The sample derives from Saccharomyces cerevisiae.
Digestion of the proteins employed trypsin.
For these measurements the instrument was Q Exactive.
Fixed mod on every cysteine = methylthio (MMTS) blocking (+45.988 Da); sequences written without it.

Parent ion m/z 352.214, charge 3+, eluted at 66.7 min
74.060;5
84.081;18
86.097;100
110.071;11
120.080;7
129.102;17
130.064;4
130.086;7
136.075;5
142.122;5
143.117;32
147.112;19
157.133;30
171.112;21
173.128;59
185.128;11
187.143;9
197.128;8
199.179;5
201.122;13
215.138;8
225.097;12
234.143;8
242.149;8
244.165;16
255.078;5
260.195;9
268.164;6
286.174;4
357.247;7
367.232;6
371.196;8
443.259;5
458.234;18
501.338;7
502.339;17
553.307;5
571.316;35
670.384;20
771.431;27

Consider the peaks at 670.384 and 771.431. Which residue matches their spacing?
The match is threonine (T): gap 101.047, residue mass 101.048.

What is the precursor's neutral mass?
The calculation (m/z − 1.00728) × 3 returns 1053.620 Da.

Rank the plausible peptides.
  VALTVLSHSK, 99%

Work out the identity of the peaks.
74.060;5 y1^2+
84.081;18 Imm-K-NH3
86.097;100 Imm-L/I
110.071;11 Imm-H
120.080;7 ?
129.102;17 y1-H2O
130.064;4 ?
130.086;7 y1-NH3
136.075;5 ?
142.122;5 ?
143.117;32 a2
147.112;19 y1
157.133;30 internal-AL-CO
171.112;21 b2
173.128;59 internal-TV-CO
185.128;11 internal-AL
187.143;9 internal-LT-CO
197.128;8 internal-LT-H2O
199.179;5 ?
201.122;13 internal-TV
215.138;8 internal-LT
225.097;12 internal-SH
234.143;8 y2
242.149;8 ?
244.165;16 ?
255.078;5 ?
260.195;9 ?
268.164;6 internal-ALT-H2O
286.174;4 internal-ALT
357.247;7 ?
367.232;6 b4-H2O
371.196;8 ?
443.259;5 ?
458.234;18 y4
501.338;7 ?
502.339;17 ?
553.307;5 y5-H2O
571.316;35 y5
670.384;20 y6
771.431;27 y7